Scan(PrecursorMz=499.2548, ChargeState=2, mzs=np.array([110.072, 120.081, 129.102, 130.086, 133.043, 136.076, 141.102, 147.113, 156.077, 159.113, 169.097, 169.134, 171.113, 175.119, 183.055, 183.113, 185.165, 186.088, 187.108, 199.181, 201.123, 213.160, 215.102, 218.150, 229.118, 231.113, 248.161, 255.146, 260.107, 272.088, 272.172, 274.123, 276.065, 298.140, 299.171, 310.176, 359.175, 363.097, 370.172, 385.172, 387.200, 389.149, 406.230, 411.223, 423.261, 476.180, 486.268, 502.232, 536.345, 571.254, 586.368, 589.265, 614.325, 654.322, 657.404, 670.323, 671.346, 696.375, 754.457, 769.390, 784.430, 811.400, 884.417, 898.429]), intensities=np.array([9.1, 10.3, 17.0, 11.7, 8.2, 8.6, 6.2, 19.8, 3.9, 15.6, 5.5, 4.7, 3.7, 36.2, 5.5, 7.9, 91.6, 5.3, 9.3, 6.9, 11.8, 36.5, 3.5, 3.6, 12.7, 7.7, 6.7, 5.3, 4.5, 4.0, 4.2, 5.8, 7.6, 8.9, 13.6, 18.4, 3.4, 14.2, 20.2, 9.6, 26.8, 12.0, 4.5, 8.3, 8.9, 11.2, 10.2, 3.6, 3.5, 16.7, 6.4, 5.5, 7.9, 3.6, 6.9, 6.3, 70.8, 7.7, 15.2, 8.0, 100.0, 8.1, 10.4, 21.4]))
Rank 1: IDVVC[+57.0215]YTK
Posterior probability: 99%
Formula: C44H72N10O14S; Theoretical neutral mass: 996.4950 Da; Cleavages seen: 7 of 7; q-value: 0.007; Measured neutral mass: 996.495 Da
Fragment annotation: 129.102 is y1-H2O | 130.086 is y1-NH3 | 133.043 is immonium C(cam) | 136.076 is immonium Y | 147.113 is y1 | 201.123 is a2 | 229.118 is b2 | 248.161 is y2 | 310.176 is b3-H2O | 411.223 is y3 | 571.254 is y4 | 670.323 is y5 | 769.390 is y6 | 884.417 is y7

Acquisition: Species in the dataset: Spodoptera frugiperda and Trichoplusia ni. Conditions of this sample: strain: Sf21; material: cells; extract: tryptic peptides, high pH reversed-phase prefractionated; method: MaxQuant Andromeda peak list, HCD FTMS. Cleaved with trypsin. The peak lists were processed by MaxQuant, which moves fragments of known charge to their 1+ m/z.